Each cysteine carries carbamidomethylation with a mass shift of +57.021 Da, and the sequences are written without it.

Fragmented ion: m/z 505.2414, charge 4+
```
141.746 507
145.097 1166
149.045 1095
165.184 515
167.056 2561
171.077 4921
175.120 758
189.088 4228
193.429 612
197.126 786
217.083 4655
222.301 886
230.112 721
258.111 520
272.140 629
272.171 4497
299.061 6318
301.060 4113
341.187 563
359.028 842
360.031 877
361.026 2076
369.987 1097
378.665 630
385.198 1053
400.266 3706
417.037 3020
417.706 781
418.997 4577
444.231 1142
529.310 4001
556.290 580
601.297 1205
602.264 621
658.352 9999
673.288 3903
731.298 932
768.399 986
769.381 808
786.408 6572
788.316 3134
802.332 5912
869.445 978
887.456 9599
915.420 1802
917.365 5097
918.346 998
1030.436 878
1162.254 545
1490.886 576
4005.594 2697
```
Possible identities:
#1 TDANRDTDEITQEEKPR	high, 98%
Mods: none | Theoretical neutral mass: 2016.9348 Da | Cleavages seen: 9 of 16 | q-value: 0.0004 | Protein match: RRM domain-containing protein (BJF96_g6630, A0A2J8E3J2) | Residues: 89-105 | Taxon: Verticillium dahliae | Observed mass: 2016.936 Da | Stretches of unproven order: T1-D2, A3-D6, T7-I10
What each peak is:
| m/z | ion |
|---|---|
| 658.352 | y5 |
| 887.456 | y7 |
| 786.408 | y6 |
| 217.083 | b2 |
| 272.171 | y2 |
| 189.088 | a2 |
| 529.310 | y4 |
| 673.288 | b6 |
| 400.266 | y3 |
| 601.297 | y15(3+) |
| 444.231 | y7(2+) |
| 385.198 | y6-NH3(2+) |
| 768.399 | y6-H2O |
| 869.445 | y7-H2O |
| 769.381 | y6-NH3 |
| 175.120 | y1 |
| 230.112 | int. TQ |
| 378.665 | b7-H2O(2+) |
| 556.290 | y9-H2O(2+) |
| 258.111 | int. QE |

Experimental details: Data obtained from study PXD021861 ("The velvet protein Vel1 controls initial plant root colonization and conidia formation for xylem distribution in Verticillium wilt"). The origin of the sample is Verticillium dahliae JR2. Sample conditions: strain: JR2; material: mycelium; medium: potato dextrose medium; time: 72 h growth; extract: GFP-Trap affinity pull-down. Digest: trypsin. Instrument of acquisition: Q Exactive HF. Note that fragments of known charge are reported as if singly charged.